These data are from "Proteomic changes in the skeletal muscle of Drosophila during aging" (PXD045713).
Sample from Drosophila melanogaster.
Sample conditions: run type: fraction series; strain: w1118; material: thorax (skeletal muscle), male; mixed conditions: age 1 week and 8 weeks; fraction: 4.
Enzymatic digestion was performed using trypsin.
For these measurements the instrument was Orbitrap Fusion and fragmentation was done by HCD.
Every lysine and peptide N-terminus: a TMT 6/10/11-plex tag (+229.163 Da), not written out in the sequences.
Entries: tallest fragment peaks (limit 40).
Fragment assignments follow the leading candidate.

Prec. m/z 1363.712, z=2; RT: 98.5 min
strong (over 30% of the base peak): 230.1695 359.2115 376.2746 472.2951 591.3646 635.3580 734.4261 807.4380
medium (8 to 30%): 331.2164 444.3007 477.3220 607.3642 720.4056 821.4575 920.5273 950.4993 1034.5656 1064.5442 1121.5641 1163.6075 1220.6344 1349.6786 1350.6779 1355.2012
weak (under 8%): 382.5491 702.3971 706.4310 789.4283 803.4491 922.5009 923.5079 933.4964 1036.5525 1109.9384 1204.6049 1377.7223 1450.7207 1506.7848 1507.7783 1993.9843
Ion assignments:
376.27	y1
477.32	y2
591.36	y3
720.41	y4
807.44	y5
920.53	y6
1034.57	y7
1163.61	y8
1506.78	y11
359.21	b1
472.30	b2
635.36	b3
734.43	b4
821.46	b5
950.50	b6
1064.54	b7
1121.56	b8
1220.63	b9
1349.68	b10
1450.72	b11
702.40	y4-H2O
789.43	y5-H2O
803.45	b5-H2O
331.22	a1
444.30	a2
607.36	a3
706.43	a4
922.50	a6
1036.55	a7
1355.20	prec-NH3²⁺
230.17	whole tag
923.51	a6 M+1
1350.68	b10 M+1
1507.78	y11 M+1
Interpretation: ELYVSENGVETIENLSENTK
ID confidence: almost certain
Modified residues: only the fixed ones
Chemical formula: C112[13C]8H194N26[15N]2O43
Calculated mass: 2725.4064 Da
Explained intensity: 97%
Neutral mass: 2725.409 Da
Order taken from the database: none